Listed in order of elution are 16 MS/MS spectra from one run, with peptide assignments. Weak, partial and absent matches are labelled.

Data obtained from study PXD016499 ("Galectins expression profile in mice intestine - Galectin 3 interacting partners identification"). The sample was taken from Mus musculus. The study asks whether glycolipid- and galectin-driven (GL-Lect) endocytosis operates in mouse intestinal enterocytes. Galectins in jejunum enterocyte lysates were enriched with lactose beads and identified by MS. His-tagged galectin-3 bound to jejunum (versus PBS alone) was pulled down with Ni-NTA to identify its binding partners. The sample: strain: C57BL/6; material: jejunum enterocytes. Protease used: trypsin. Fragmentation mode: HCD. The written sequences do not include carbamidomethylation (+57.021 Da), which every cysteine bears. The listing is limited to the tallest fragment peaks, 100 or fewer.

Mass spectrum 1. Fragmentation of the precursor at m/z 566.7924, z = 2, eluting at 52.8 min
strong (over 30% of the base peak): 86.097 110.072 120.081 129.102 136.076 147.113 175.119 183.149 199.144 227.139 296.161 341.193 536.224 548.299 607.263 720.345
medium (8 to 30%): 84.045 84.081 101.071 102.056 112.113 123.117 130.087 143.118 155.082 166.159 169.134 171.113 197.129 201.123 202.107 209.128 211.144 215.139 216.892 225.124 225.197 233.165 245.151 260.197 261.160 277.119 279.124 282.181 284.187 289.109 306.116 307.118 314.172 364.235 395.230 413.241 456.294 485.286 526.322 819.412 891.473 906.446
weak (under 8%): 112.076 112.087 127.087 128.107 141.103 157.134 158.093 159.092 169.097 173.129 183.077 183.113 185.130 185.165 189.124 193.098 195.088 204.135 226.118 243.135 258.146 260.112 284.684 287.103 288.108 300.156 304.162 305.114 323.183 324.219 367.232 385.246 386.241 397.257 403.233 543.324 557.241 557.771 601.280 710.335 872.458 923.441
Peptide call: (+26.02)-ISSVLAGGSCR (85%); else anything else (15%)
PTMs: an acetaldehyde adduct on the N-terminus
Share of listed intensity explained: 35%
Bonds covered: 6 of 10
Annotated peaks:
- 86.097: imm. L/I
- 607.263: y6
- 720.345: y7
- 296.161: b3-H2O
- 199.144: a2
- 175.119: y1
- 536.224: y5
- 227.139: b2
- 112.113: a1
- 395.230: b4-H2O
- 314.172: b3
- 413.241: b4
- 906.446: y9
- 209.128: b2-H2O
- 819.412: y8
- 526.322: b5
- 385.246: a4
- 112.087: imm. R-NH3
- 158.093: y1-NH3

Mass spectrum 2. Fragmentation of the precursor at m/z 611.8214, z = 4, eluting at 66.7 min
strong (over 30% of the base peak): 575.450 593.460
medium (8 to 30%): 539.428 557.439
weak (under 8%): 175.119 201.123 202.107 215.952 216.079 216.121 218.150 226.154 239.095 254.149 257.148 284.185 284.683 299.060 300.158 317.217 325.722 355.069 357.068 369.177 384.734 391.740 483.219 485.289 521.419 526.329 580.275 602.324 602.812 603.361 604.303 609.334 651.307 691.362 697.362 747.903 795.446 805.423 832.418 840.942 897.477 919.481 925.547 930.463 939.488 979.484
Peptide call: (+26.02)-NIDNPAIADIYTEHAHQVVVAK (40%); else anything else (60%)
Annotated peaks:
- 483.219: b4
- 840.942: y15^2
- 805.423: y14^2
- 691.362: y12^2
- 580.275: b5
- 226.154: a2
- 651.307: b6
- 201.123: y2-NH3
- 832.418: y15-NH3^2
- 254.149: b2
- 747.903: y13^2
- 897.477: y16^2
- 218.150: y2
- 317.217: y3
- 369.177: b3

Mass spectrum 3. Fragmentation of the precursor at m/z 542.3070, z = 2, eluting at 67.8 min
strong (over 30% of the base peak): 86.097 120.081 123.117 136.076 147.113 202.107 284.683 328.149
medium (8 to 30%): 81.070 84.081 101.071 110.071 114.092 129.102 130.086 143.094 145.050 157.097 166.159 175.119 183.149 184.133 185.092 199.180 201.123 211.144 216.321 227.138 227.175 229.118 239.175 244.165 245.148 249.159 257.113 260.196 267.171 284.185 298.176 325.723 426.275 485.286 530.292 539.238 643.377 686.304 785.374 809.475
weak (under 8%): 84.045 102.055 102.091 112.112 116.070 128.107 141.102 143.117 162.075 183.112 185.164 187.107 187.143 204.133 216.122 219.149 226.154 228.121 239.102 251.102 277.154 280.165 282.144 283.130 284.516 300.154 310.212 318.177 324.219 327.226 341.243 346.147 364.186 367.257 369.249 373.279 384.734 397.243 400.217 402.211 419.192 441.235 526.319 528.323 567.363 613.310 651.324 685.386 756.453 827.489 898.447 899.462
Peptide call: (+42.01)-VDALLSAQPK (85%); else anything else (15%)
PTMs: acetylation on the N-terminus
Molecular formula: C48H82N12O16
Share of listed intensity explained: 29%
Bonds covered: 6 of 9
Taxon: Mus musculus
Annotated peaks:
- 86.097: imm. L/I
- 328.149: b3
- 147.113: y1
- 257.113: b2
- 84.081: imm. K-NH3
- 129.102: y1-H2O
- 244.165: y2
- 114.092: a1
- 643.377: y6
- 530.292: y5
- 130.086: y1-NH3
- 229.118: a2
- 227.138: y2-NH3
- 101.071: imm. Q
- 84.045: imm. Q-NH3
- 827.489: y8
- 239.102: b2-H2O
- 441.235: b4
- 756.453: y7
- 400.217: internal-LSAQ
- 226.154: y2-H2O
- 300.154: a3

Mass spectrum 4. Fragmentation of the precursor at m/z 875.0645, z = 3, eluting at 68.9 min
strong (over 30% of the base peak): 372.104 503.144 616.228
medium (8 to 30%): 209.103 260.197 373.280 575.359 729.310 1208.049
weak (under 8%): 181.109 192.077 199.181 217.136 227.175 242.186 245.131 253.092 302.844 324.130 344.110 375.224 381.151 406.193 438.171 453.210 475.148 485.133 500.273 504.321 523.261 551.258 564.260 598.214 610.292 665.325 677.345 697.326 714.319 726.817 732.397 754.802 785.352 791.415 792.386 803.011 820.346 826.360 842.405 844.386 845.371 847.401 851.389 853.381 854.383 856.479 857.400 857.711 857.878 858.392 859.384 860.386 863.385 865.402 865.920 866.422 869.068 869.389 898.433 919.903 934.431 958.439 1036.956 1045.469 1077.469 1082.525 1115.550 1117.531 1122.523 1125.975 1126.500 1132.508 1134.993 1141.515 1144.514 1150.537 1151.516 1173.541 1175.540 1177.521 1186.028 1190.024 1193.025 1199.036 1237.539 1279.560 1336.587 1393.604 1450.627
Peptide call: AHDGGIYAISWSPDSTHLLSASGDK with a potassium ion in place of a proton (+37.956 Da) (unlocalised) (90%)
Taxon: Mus musculus
Annotated peaks:
- 209.103: b2
- 1208.049: y23^2
- 324.130: b3
- 1199.036: y23-H2O^2
- 869.068: parent-H2O^3
- 181.109: a2
- 1150.537: y22^2
- 869.389: parent-NH3^3
- 851.389: y24^3
- 785.352: b8
- 551.258: b6
- 863.385: y16^2
- 1036.956: y19^2
- 1115.550: y11
- 1141.515: y22-H2O^2
- 854.383: y16-H2O^2
- 677.345: y7
- 714.319: b7
- 523.261: a6
- 564.260: y6
- 381.151: b4
- 438.171: b5
- 898.433: b9
- 406.193: y4
- 754.802: b14^2
- 726.817: y14^2
- 919.903: y17^2

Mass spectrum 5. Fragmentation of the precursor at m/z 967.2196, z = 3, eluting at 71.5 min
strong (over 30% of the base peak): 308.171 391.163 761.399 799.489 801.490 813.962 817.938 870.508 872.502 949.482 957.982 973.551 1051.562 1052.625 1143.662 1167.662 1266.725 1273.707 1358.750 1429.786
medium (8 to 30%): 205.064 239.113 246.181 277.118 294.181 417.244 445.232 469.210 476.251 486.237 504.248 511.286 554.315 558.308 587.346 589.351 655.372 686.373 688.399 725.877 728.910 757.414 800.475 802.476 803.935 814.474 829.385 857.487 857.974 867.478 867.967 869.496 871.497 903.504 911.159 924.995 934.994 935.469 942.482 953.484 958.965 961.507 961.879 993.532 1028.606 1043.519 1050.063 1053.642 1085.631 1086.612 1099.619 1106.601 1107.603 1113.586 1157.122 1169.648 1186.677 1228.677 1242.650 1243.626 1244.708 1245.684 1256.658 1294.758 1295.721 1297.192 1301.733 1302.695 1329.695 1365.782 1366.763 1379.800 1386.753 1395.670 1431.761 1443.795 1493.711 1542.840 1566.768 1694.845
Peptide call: SNPVVRTVKSVGMIAGGTGITPM(+15.99)LQVIR with an M+2 precursor (80%); else SN(+0.98)PVVRTVKSVGMIAGGTGITPM(+15.99)LQVIR with an M+1 precursor (10%); else anything else (10%)
Deamidation and a 13C precursor both add about 1 Da.
Taxon: Mus musculus
Annotated peaks, assuming the first:
- 1358.750: y13
- 1429.786: y14
- 872.502: y7
- 973.551: y8
- 1143.662: y10
- 1167.662: b11
- 1301.733: y12
- 1365.782: y14-CH4SO
- 1244.708: y11
- 1086.612: y9
- 1542.840: y15
- 1297.192: b26-NH3^2

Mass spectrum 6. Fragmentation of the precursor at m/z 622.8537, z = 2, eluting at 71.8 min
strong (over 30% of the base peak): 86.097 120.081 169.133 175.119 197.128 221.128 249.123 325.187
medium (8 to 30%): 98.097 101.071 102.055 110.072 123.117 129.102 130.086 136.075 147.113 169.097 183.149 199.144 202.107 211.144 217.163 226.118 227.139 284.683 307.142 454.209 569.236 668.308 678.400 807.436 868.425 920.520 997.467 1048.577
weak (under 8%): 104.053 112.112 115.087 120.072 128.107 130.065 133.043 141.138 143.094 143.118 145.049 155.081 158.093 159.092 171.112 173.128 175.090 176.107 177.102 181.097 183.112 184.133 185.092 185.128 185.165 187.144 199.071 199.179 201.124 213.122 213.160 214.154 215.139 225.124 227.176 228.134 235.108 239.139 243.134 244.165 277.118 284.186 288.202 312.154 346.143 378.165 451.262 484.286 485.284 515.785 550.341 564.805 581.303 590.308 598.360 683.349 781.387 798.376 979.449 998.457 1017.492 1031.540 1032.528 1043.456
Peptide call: (+26.02)-VAQLEQVYIR (80%); else anything else (20%)
Annotated peaks:
- 86.097: imm. L/I
- 169.133: a2
- 197.128: b2
- 175.119: y1
- 325.187: b3
- 920.520: y7
- 136.075: imm. Y
- 807.436: y6
- 1048.577: y8
- 101.071: imm. Q
- 98.097: a1
- 102.055: imm. E
- 451.262: y3
- 158.093: y1-NH3
- 515.785: y8-H2O^2
- 288.202: y2

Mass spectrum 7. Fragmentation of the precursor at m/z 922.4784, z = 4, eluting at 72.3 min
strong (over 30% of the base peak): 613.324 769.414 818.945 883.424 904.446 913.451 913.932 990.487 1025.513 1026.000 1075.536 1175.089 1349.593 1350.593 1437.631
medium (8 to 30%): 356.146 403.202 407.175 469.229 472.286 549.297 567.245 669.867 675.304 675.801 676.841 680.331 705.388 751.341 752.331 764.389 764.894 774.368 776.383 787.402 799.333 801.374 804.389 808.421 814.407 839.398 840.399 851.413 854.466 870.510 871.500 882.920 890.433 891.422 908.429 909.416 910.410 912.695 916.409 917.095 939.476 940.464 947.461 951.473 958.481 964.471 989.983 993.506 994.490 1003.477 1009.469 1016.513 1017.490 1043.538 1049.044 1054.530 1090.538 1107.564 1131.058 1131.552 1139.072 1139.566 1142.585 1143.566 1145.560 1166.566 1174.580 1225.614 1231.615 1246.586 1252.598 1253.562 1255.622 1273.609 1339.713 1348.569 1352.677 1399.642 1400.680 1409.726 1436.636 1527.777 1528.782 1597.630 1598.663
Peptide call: KQSKPVTTPEEIAQVATISAN(+0.98)GDKDIGNIISDAM(+15.99)K (65%); else anything else (35%)
Annotated peaks:
- 1026.000: y20^2
- 769.414: b14^2
- 613.324: b11^2
- 1075.536: y21^2
- 883.424: y17^2
- 1175.089: y23^2
- 818.945: b15^2
- 990.487: y19^2
- 1139.566: y22^2
- 669.867: b12^2
- 776.383: y7-NH3
- 705.388: b13^2
- 870.510: b8
- 1131.552: y22-NH3^2+i
- 567.245: y5
- 356.146: internal-PEE
- 1174.580: y11-H2O
- 854.466: b16^2
- 1017.490: y20-NH3^2
- 964.471: y9
- 1043.538: y21-CH4SO^2
- 680.331: y6
- 472.286: b4
- 1231.615: y24^2
- 804.389: y15^2
- 958.481: y19-CH4SO^2
- 1131.058: y22-NH3^2
- 851.413: y17-CH4SO^2
- 890.433: y8-NH3
- 1400.680: y27-NH3^2
- 1107.564: y22-CH4SO^2
- 1166.566: y23-NH3^2
- 947.461: y9-NH3
- 469.229: internal-PEEI

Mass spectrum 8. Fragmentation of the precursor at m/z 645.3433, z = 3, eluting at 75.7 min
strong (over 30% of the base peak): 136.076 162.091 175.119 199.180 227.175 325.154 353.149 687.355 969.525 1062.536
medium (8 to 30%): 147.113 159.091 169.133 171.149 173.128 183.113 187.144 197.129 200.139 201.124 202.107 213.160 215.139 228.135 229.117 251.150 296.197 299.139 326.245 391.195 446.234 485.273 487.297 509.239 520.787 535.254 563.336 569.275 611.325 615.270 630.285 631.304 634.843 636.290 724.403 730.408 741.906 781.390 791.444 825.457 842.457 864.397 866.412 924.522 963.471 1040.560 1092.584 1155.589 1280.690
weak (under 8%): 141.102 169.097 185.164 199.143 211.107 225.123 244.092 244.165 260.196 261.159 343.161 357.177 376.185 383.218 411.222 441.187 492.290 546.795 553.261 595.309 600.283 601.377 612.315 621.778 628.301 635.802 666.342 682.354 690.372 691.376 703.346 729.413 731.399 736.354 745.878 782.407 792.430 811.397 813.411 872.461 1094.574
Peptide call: (+26.02)-YYVTIIDAPGHRDFIK (80%); else anything else (20%)
Annotated peaks:
- 325.154: a2
- 162.091: a1
- 353.149: b2
- 1062.536: b9
- 136.076: imm. Y
- 969.525: y8
- 520.787: y9^2
- 147.113: y1
- 791.444: y14^2
- 485.273: y8^2
- 741.906: y13^2
- 1155.589: y10
- 634.843: y11^2
- 1040.560: y9
- 535.254: b4-H2O
- 666.342: b5
- 872.461: y7
- 260.196: y2
- 553.261: b4
- 376.185: internal-DFI
- 691.376: y12^2

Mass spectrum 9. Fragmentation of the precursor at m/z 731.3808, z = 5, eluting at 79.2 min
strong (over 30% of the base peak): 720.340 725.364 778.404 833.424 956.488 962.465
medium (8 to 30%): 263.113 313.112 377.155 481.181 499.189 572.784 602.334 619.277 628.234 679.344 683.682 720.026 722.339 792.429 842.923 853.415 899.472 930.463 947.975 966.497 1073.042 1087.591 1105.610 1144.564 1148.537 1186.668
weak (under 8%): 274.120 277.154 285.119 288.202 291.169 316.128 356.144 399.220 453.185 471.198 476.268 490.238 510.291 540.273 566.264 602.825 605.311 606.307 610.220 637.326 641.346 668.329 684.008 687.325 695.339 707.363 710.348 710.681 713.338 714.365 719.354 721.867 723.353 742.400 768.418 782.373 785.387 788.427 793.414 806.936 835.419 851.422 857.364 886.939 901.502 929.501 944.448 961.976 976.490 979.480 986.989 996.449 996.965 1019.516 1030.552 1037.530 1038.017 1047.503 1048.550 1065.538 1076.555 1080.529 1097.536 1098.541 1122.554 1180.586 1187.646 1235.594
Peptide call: QSKPVTTPEEIAQVATISAN(-17.03)GDKDIGNIISDAMKK (20%); else QSKPVTTPEEIAQVATISANGDKDIGN(-17.03)IISDAMKK (15%); else anything else (65%)
Localization is not certain.
Annotated peaks, assuming the first:
- 930.463: y18^2
- 842.923: y16-NH3^2
- 792.429: y7
- 679.344: y6
- 1073.042: y21^2
- 1037.530: y20^2
- 986.989: y19^2
- 742.400: b7
- 851.422: y16^2
- 886.939: y17^2
- 1080.529: b10-NH3
- 540.273: b10-H2O^2
- 1098.541: b10+i
- 1097.536: b10
- 641.346: b12^2
- 510.291: y9^2

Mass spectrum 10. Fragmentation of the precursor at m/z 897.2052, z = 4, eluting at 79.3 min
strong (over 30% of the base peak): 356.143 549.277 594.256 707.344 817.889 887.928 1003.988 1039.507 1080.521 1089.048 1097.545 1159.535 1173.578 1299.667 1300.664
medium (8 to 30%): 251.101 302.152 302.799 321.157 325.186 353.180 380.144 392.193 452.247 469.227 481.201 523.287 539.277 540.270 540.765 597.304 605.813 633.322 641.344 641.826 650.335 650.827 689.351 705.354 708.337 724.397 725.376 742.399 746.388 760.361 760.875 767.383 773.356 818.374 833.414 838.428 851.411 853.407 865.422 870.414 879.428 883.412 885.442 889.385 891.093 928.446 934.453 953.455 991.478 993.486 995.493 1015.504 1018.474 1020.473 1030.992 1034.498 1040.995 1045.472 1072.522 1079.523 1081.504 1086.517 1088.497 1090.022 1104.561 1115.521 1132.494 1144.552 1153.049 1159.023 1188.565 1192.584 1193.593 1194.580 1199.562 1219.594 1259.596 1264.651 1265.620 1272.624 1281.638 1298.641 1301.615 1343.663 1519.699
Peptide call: QSKPVTTPEEIAQVATISANGDKDIGNIIS(+27.99)DAM(+15.99)K (30%); else anything else (70%)
Annotated peaks:
- 1039.507: y20^2
- 1300.664: y25-H2O^2
- 549.277: b10^2
- 1097.545: b10
- 887.928: y17-H2O^2
- 1003.988: y19^2
- 1089.048: y21^2
- 817.889: y15^2
- 1080.521: b10-NH3
- 356.143: internal-PEE
- 523.287: b5-NH3
- 540.270: b10-H2O^2
- 725.376: b7-NH3
- 742.399: b7
- 953.455: y18^2
- 1153.049: y22^2
- 853.407: y16^2
- 605.813: b11^2
- 746.388: b14-NH3^2
- 1144.552: y22-NH3^2
- 641.344: b12^2
- 1193.593: b11-NH3
- 724.397: b7-H2O
- 1030.992: y20-NH3^2
- 540.765: b10-NH3^2
- 705.354: b13^2
- 597.304: b11-NH3^2
- 708.337: y6
- 760.875: y14^2
- 469.227: internal-PEEI
- 995.493: y19-NH3^2
- 1264.651: b12-NH3
- 1079.523: b10-H2O

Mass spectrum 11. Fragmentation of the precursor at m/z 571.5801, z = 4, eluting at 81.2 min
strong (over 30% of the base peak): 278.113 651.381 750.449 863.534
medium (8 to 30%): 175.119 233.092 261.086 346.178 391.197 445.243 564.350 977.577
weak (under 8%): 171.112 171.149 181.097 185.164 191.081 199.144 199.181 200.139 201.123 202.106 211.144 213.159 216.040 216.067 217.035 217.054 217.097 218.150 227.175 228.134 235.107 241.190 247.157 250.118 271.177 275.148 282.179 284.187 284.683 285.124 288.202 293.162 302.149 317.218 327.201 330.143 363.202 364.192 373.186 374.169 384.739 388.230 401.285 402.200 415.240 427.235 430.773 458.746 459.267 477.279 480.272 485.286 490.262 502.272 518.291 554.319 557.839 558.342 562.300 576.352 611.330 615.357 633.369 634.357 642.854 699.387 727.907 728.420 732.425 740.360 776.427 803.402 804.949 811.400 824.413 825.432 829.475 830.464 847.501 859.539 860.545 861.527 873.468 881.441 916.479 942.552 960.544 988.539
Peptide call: (+42.01)-LHALVVGPGLGRDDLLLNNVR (40%); else anything else (60%)
Annotated peaks:
- 175.119: y1
- 615.357: y5
- 727.907: y13^2
- 502.272: y4
- 576.352: b5
- 477.279: b4
- 804.949: y15^2
- 364.192: b3
- 776.427: y14^2
- 459.267: b4-H2O
- 558.342: b5-H2O
- 699.387: y12^2
- 293.162: b2
- 960.544: y18^2
- 275.148: b2-H2O
- 388.230: y3
- 642.854: y11^2

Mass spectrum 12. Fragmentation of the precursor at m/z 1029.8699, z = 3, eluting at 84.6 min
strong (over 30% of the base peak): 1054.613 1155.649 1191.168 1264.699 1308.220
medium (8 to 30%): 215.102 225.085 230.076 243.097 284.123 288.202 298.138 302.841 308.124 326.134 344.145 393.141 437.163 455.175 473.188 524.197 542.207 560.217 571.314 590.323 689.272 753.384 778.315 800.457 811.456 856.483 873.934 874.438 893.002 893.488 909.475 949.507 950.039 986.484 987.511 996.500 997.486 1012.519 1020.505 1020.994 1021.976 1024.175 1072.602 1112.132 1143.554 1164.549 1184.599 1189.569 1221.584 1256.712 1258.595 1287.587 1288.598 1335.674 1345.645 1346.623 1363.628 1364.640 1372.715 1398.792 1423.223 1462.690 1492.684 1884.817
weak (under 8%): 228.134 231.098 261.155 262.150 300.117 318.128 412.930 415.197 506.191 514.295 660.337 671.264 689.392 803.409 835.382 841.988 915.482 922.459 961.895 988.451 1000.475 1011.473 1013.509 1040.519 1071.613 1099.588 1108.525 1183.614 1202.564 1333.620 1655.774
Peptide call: (+42.01)-EATESFASDPILYRPVAVALDTKGPEIR (90%)
PTMs: acetylation on the N-terminus
Molecular formula: C138H219N35O45
Share of listed intensity explained: 43%
Bonds covered: 14 of 27
Taxon: Mus musculus
Annotated peaks:
- 1054.613: y19^2
- 1191.168: y22^2
- 1308.220: y24^2
- 1155.649: y21^2
- 1264.699: y23^2
- 542.207: b5-H2O
- 326.134: b3-H2O
- 1112.132: y20^2
- 800.457: y7
- 689.272: b6-H2O
- 1372.715: y25^2
- 560.217: b5
- 455.175: b4-H2O
- 243.097: b2
- 344.145: b3
- 215.102: a2
- 473.188: b4
- 778.315: b7
- 288.202: y2
- 284.123: internal-GPE
- 893.002: y16^2
- 986.484: b18-NH3^2
- 571.314: y5
- 225.085: b2-H2O
- 915.482: y8
- 231.098: internal-TE
- 514.295: y4
- 300.117: internal-SDP
- 318.128: internal-TES

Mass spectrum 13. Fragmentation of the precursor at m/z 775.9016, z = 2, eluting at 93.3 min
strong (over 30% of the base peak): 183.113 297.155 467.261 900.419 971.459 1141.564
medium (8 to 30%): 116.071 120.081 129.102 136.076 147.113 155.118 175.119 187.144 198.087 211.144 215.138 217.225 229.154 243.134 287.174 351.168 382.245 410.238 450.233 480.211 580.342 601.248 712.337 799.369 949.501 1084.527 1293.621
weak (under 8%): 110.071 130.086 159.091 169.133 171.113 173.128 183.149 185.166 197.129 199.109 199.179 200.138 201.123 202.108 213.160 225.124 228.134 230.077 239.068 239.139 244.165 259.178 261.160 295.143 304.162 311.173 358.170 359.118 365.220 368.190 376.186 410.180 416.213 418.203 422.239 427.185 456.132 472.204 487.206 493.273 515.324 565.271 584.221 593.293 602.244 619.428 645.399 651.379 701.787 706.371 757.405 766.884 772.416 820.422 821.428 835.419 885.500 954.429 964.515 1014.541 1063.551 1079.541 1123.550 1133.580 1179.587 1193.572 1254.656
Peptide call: (+26.02)-VGNLGLATSFFNER (90%)
PTMs: an acetaldehyde adduct on the N-terminus
Share of listed intensity explained: 56%
Bonds covered: 12 of 13
Annotated peaks:
- 297.155: b3
- 467.261: b5
- 1141.564: y10
- 971.459: y8
- 900.419: y7
- 183.113: b2
- 382.245: a4
- 120.081: imm. F
- 410.238: b4
- 799.369: y6
- 1084.527: y9
- 175.119: y1
- 450.233: b5-NH3
- 712.337: y5
- 580.342: b6
- 155.118: a2
- 418.203: y3
- 228.134: internal-NL
- 565.271: y4
- 1123.550: y10-H2O
- 1254.656: y11
- 651.379: b7
- 171.113: internal-LG
- 1133.580: b11
- 766.884: parent-H2O^2
- 304.162: y2
- 200.138: internal-NL-CO
- 295.143: internal-FF
- 954.429: y8-NH3

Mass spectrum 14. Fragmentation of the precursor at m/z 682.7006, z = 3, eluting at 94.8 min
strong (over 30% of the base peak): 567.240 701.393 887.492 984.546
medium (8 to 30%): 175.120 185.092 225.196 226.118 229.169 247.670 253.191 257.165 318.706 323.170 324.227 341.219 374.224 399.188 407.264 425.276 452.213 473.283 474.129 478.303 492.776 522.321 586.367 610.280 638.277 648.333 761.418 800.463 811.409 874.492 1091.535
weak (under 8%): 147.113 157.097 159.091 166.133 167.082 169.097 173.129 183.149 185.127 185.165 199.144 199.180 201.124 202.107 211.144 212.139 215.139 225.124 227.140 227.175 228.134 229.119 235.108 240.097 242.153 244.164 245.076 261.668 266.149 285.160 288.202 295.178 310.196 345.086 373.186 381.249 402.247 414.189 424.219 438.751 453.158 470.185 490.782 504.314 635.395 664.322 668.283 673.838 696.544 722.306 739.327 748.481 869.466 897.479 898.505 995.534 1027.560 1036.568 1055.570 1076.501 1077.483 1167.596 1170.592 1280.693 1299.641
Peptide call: (+26.02)-ILATPPQEDAPSVDIANIR (85%); else anything else (15%)
PTMs: an acetaldehyde adduct on the N-terminus
Share of listed intensity explained: 61%
Bonds covered: 16 of 18
Taxon: Mus musculus
Annotated peaks:
- 984.546: y9
- 701.393: y6
- 567.240: internal-PPQED
- 887.492: y8
- 492.776: y9^2
- 586.367: y5
- 225.196: a2
- 323.170: internal-PPQ
- 638.277: internal-PPQEDA
- 425.276: b4
- 253.191: b2
- 800.463: y7
- 175.120: y1
- 522.321: b5
- 452.213: internal-PPQE
- 324.227: b3
- 407.264: b4-H2O
- 473.283: y4
- 399.188: internal-PSVD
- 811.409: y15^2
- 185.092: internal-PS
- 226.118: internal-PQ
- 1055.570: y10
- 229.119: internal-DI
- 504.314: b5-H2O
- 245.076: internal-ED
- 402.247: y3
- 1170.592: y11
- 201.124: internal-DI-CO
- 169.097: internal-AP
- 157.097: internal-PS-CO
- 167.082: internal-PS-H2O
- 288.202: y2
- 470.185: internal-PQED
- 424.219: internal-TPPQ
- 1299.641: y12
- 185.127: internal-LA
- 228.134: internal-NI

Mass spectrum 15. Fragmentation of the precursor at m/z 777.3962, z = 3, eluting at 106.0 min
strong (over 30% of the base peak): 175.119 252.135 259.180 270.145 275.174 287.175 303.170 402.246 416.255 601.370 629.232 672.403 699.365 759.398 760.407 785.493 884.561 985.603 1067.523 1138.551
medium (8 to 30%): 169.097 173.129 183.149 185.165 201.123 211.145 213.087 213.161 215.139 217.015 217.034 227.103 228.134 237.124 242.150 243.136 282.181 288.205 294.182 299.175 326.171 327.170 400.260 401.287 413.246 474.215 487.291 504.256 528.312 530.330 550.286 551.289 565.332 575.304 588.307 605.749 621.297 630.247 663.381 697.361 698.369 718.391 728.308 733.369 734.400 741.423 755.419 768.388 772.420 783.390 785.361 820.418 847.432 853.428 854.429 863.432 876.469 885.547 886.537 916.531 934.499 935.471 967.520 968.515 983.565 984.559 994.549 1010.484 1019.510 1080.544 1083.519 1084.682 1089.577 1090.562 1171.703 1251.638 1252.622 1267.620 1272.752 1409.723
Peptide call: (+42.01)-VQDDEVGDGTTSVTVLAAELLR (85%); else anything else (15%)
PTMs: acetylation on the N-terminus
Molecular formula: C98H164N26O39
Share of listed intensity explained: 30%
Bonds covered: 14 of 21
Taxon: Mus musculus
Annotated peaks:
- 985.603: y9
- 785.493: y7
- 672.403: y6
- 175.119: y1
- 601.370: y5
- 884.561: y8
- 270.145: b2
- 252.135: b2-H2O
- 242.150: a2
- 530.330: y4
- 1171.703: y11
- 728.308: b6
- 1084.682: y10
- 288.205: y2
- 401.287: y3
- 1272.752: y12

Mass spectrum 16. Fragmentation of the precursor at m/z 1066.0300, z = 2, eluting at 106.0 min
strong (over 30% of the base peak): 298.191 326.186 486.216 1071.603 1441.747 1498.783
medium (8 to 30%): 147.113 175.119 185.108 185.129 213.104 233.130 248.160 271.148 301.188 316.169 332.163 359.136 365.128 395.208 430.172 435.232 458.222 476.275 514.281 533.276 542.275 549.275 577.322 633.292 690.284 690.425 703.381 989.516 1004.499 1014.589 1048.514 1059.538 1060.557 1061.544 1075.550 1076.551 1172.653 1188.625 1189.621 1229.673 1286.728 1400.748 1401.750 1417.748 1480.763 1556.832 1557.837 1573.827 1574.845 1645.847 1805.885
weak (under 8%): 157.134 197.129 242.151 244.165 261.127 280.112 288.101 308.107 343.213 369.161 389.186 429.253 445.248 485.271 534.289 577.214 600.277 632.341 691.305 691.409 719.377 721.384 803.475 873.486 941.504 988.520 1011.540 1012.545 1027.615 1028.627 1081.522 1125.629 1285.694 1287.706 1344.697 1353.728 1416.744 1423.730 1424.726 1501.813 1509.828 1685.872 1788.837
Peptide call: (+26.02)-IWCFGPDGTGPNILTDITK (85%); else anything else (15%)
PTMs: an acetaldehyde adduct on the N-terminus
Share of listed intensity explained: 47%
Bonds covered: 14 of 18
Taxon: Mus musculus
Annotated peaks:
- 326.186: b2
- 298.191: a2
- 486.216: b3
- 1498.783: y15
- 1441.747: y14
- 1071.603: y10
- 1645.847: y16
- 1229.673: y12
- 1805.885: y17
- 1172.653: y11
- 577.322: y5
- 1014.589: y9
- 248.160: y2
- 476.275: y4
- 365.128: internal-CFG
- 458.222: a3
- 1480.763: y15-H2O
- 633.292: b4
- 147.113: y1
- 1788.837: y17-NH3
- 721.384: y14^2
- 1344.697: y13
- 803.475: y7
- 1424.726: y14-NH3
- 280.112: internal-CF-CO
- 1423.730: y14-H2O
- 308.107: internal-CF